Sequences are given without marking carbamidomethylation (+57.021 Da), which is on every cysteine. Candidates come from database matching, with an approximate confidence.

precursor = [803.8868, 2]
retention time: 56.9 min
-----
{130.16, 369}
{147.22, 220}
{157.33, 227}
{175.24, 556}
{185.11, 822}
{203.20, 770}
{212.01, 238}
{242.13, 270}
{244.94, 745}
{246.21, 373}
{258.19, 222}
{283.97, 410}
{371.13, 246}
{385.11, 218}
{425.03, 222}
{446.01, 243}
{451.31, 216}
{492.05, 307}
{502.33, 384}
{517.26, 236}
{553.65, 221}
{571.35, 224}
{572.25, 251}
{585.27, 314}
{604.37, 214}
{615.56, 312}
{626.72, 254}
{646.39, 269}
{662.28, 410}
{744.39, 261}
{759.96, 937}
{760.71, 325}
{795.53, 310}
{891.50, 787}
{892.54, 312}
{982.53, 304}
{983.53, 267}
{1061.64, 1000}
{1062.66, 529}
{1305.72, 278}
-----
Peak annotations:
y1-NH3	130.16
y1	147.22
a2	175.24
b2-H2O	185.11
b2	203.20
y2	246.21
y5	517.26
b6-H2O	585.27
y6	646.39
y14-H2O++	744.39
y8	891.50
y8 isotope	892.54
y10	1061.64
y10 isotope	1062.66
y12	1305.72
Proposed sequence: TTVDEGLMNEAAEVK (confident)
Modifications: none | Elemental formula: C66H111N17O27S | Share of listed intensity explained: 47% | Cleavages seen: 8 of 14 | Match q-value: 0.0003 | Organism: Methylorubrum extorquens | Precursor neutral mass: 1605.759 Da | Order taken from the database: D4-E5, G6-L7, M8-N9, A11-E13

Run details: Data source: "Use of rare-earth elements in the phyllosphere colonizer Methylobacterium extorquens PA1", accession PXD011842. The sample was sourced from Methylorubrum extorquens PA1. The peptides come from proteins digested with trypsin. Instrument: Orbitrap Fusion; fragmentation: HCD. Low-resolution MS/MS; allow 0.5 m/z on fragment masses.